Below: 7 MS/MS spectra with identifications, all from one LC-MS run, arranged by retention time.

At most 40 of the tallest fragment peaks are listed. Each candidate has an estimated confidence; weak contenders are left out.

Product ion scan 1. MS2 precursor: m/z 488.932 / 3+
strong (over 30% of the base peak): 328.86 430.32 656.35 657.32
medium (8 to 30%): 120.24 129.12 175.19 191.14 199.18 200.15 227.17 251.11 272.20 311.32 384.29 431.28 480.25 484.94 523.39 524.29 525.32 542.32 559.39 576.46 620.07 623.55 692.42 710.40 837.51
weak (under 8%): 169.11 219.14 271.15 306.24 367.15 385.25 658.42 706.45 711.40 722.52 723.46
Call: QAALASPAVPEPSAR (99%)
Ions assigned: 175.19 (y1), 430.32 (y4), 559.39 (y5), 656.35 (y6), 328.86 (y6 2+), 271.15 (b3), 384.29 (b4), 542.32 (b6), 710.40 (b8), 367.15 (b4-NH3), 524.29 (b6-H2O), 311.32 (b7-H2O 2+), 692.42 (b8-H2O), 431.28 (y4 13C), 657.32 (y6 13C), 711.40 (b8 13C)

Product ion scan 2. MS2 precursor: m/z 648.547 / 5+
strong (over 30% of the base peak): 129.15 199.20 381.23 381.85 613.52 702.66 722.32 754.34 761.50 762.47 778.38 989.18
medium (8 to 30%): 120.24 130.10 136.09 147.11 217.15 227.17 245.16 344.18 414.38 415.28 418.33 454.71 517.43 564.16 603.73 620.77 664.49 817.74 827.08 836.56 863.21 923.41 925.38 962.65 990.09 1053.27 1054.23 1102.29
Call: ILKGQLHHNTGEETRLEMDKFPFVALSK (90%)
Ions assigned: 147.11 (y1), 418.33 (y4), 517.43 (y5), 664.49 (y6), 761.50 (y7), 381.23 (y7 2+), 863.21 (y22 3+), 227.17 (b2), 1102.29 (b19 2+), 827.08 (b21 3+), 129.15 (y1-H2O), 217.15 (y2-NH3), 199.20 (a2), 120.24 (imm(F)), 762.47 (y7 13C)

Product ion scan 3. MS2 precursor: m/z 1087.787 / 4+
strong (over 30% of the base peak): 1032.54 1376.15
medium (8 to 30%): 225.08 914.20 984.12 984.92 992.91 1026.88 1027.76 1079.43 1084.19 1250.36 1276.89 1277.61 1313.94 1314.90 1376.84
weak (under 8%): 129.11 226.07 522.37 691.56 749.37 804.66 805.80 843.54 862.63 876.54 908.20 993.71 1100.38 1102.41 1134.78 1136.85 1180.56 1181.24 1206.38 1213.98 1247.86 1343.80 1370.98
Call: SHPSLSTTNQQMSPIIQSGSSKPSPIYISSYSSPAREQNR (90%)
Ions assigned: 1026.88 (y18 2+), 1206.38 (y22 2+), 804.66 (y22 3+), 1313.94 (y24 2+), 914.20 (y25 3+), 225.08 (b2), 522.37 (b5), 1102.41 (b31 3+), 1277.61 (y11-NH3), 1032.54 (b20-H2O 2+), 984.12 (y27 3+ or b28-H2O 3+)

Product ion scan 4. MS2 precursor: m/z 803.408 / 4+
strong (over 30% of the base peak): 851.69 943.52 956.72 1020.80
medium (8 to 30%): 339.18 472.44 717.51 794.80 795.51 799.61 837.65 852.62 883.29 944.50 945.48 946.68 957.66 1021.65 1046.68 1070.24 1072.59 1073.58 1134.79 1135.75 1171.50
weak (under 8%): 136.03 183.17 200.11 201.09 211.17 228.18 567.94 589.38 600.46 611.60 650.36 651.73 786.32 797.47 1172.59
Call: RHQNLPQEREGEGGLPLQVEPEWRNEL (90%)
Ions assigned: 717.51 (y5), 943.52 (y7), 472.44 (y7 2+), 1072.59 (y8), 1171.50 (y9), 650.36 (y10 2+), 794.80 (b14 2+), 851.69 (b15 2+), 600.46 (b16 3+), 956.72 (b17 2+), 1020.80 (b18 2+), 1070.24 (b19 2+), 1134.79 (b20 2+), 944.50 (y7 13C), 1073.58 (y8 13C), 1172.59 (y9 13C)

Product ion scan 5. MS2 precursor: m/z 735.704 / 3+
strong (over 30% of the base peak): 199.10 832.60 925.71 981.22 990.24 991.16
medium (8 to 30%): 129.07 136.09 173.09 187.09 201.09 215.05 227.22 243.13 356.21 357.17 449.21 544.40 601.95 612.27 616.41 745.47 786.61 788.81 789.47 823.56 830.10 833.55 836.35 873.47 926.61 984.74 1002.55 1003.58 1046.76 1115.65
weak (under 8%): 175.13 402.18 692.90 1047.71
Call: LLEGESSSSLDEAIRTDLNR (99%)
Ions assigned: 175.13 (y1), 402.18 (y3), 544.40 (y9 2+), 601.95 (y10 2+), 745.47 (y13 2+), 788.81 (y14 2+), 832.60 (y15 2+), 925.71 (y17 2+), 990.24 (y18 2+), 1046.76 (y19 2+), 227.22 (b2), 356.21 (b3), 692.90 (y12-H2O 2+), 823.56 (y15-H2O 2+), 981.22 (y18-H2O 2+), 199.10 (a2)

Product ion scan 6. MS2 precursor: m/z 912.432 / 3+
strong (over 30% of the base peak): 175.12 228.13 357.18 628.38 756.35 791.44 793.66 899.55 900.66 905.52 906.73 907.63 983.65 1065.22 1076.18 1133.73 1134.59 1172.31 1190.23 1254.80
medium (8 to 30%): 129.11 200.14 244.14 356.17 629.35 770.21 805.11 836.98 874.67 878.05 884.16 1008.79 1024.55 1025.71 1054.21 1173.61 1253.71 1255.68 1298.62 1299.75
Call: NLELHYQAFLRDSQDAGGFGPEDR (90%)
Ions assigned: 175.12 (y1), 905.52 (y9), 884.16 (y16 2+), 983.65 (y18 2+), 1065.22 (y19 2+), 1133.73 (y20 2+), 756.35 (y20 3+), 1190.23 (y21 2+), 1254.80 (y22 2+), 836.98 (y22 3+), 874.67 (y23 3+), 228.13 (b2), 357.18 (b3), 770.21 (b6), 1008.79 (b18 2+), 200.14 (a2), 906.73 (prec-H2O 3+)

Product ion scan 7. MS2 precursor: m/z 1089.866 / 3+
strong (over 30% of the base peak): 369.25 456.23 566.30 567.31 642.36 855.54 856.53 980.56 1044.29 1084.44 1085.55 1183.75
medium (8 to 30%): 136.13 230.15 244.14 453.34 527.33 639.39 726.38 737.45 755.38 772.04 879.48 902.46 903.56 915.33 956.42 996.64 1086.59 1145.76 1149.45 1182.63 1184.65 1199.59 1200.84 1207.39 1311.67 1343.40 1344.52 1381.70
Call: RVVANVSEPETQYSVLNSNDYFIDASPPR (99%)
Ions assigned: 369.25 (y3), 456.23 (y4), 527.33 (y5), 642.36 (y6), 755.38 (y7), 902.46 (y8), 1381.70 (y12), 1207.39 (y21 2+), 639.39 (b6), 726.38 (b7), 855.54 (b8), 1182.63 (b11), 1183.75 (b21 2+), 772.04 (b14-H2O 2+), 737.45 (y7-H2O or b13 2+), 136.13 (imm(Y)), 856.53 (b8 13C), 903.56 (y8 13C)

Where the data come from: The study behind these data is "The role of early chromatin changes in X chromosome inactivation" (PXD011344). The sample originates from Mus musculus. The peptides come from proteins digested with trypsin. Data were collected with HCD fragmentation on Orbitrap Fusion. MS2 resolution: low (0.5 m/z tolerance).